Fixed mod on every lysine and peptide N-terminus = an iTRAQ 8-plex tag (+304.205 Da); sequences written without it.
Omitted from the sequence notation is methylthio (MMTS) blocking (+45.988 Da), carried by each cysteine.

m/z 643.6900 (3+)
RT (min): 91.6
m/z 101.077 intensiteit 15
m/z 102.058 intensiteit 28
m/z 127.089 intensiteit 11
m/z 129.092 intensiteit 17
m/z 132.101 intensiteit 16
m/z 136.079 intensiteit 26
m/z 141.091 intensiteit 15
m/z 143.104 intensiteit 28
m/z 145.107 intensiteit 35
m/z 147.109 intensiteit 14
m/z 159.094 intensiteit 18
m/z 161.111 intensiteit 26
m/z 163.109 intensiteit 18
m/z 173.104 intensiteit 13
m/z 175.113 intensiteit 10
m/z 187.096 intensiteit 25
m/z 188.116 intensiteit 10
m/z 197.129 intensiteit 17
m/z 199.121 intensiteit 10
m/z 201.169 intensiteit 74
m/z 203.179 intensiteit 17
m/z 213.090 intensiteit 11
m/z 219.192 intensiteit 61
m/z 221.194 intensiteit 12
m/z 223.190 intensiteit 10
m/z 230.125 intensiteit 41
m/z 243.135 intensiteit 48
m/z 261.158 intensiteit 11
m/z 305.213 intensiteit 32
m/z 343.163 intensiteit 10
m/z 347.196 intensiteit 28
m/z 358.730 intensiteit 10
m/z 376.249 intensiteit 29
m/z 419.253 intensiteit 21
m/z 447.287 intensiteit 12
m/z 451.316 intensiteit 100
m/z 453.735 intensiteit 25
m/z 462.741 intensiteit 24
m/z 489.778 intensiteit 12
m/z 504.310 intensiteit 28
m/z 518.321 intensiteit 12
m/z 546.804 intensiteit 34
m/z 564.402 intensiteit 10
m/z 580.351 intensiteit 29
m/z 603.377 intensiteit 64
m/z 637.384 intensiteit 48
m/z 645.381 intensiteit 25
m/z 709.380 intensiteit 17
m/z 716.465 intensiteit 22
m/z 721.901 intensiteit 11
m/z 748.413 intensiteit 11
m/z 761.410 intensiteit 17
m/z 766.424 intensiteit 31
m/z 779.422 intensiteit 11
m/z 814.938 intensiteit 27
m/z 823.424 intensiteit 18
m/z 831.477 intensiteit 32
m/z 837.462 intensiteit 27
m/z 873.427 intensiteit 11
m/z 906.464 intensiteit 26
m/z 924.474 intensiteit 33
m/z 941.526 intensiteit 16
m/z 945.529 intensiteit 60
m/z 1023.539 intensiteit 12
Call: AAGVLDNFAEGEK (0.99)
PTMs: only the fixed ones | Molecular formula: C71[13C]14H137N21[15N]2O27 | Calculated monoisotopic mass: 1928.0465 Da | Precursor error: +0.9 ppm | Cleavages seen: 12 of 12 | Precursor neutral mass: 1928.048 Da | Order taken from the database: none
Explained peaks:
m/z 101.077 intensiteit 15 <?>
m/z 102.058 intensiteit 28 <?>
m/z 127.089 intensiteit 11 <?>
m/z 129.092 intensiteit 17 <?>
m/z 132.101 intensiteit 16 <?>
m/z 136.079 intensiteit 26 <?>
m/z 141.091 intensiteit 15 <?>
m/z 143.104 intensiteit 28 <?>
m/z 145.107 intensiteit 35 <?>
m/z 147.109 intensiteit 14 <?>
m/z 159.094 intensiteit 18 <?>
m/z 161.111 intensiteit 26 <?>
m/z 163.109 intensiteit 18 <?>
m/z 173.104 intensiteit 13 <?>
m/z 175.113 intensiteit 10 <?>
m/z 187.096 intensiteit 25 <?>
m/z 188.116 intensiteit 10 <?>
m/z 197.129 intensiteit 17 <?>
m/z 199.121 intensiteit 10 <?>
m/z 201.169 intensiteit 74 <?>
m/z 203.179 intensiteit 17 <?>
m/z 213.090 intensiteit 11 <?>
m/z 219.192 intensiteit 61 <?>
m/z 221.194 intensiteit 12 <?>
m/z 223.190 intensiteit 10 <?>
m/z 230.125 intensiteit 41 <?>
m/z 243.135 intensiteit 48 <?>
m/z 261.158 intensiteit 11 <?>
m/z 305.213 intensiteit 32 <intact tag>
m/z 343.163 intensiteit 10 <int. LDN>
m/z 347.196 intensiteit 28 <?>
m/z 358.730 intensiteit 10 <?>
m/z 376.249 intensiteit 29 <b1>
m/z 419.253 intensiteit 21 <?>
m/z 447.287 intensiteit 12 <b2>
m/z 451.316 intensiteit 100 <y1>
m/z 453.735 intensiteit 25 <?>
m/z 462.741 intensiteit 24 <?>
m/z 489.778 intensiteit 12 <?>
m/z 504.310 intensiteit 28 <b3>
m/z 518.321 intensiteit 12 <?>
m/z 546.804 intensiteit 34 <?>
m/z 564.402 intensiteit 10 <?>
m/z 580.351 intensiteit 29 <y2>
m/z 603.377 intensiteit 64 <b4>
m/z 637.384 intensiteit 48 <y3>
m/z 645.381 intensiteit 25 <?>
m/z 709.380 intensiteit 17 <?>
m/z 716.465 intensiteit 22 <b5>
m/z 721.901 intensiteit 11 <?>
m/z 748.413 intensiteit 11 <y4-H2O>
m/z 761.410 intensiteit 17 <?>
m/z 766.424 intensiteit 31 <y4>
m/z 779.422 intensiteit 11 <?>
m/z 814.938 intensiteit 27 <?>
m/z 823.424 intensiteit 18 <?>
m/z 831.477 intensiteit 32 <b6>
m/z 837.462 intensiteit 27 <y5>
m/z 873.427 intensiteit 11 <?>
m/z 906.464 intensiteit 26 <?>
m/z 924.474 intensiteit 33 <?>
m/z 941.526 intensiteit 16 <?>
m/z 945.529 intensiteit 60 <b7>
m/z 1023.539 intensiteit 12 <?>

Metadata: The study covers Lupinus albus and Lupinus mutabilis. Experimental condition: material: embryonic axes; time: 96 h in vitro culture; medium: Heller medium. Enzymatic digestion was performed using trypsin. Spectrometer: Q Exactive.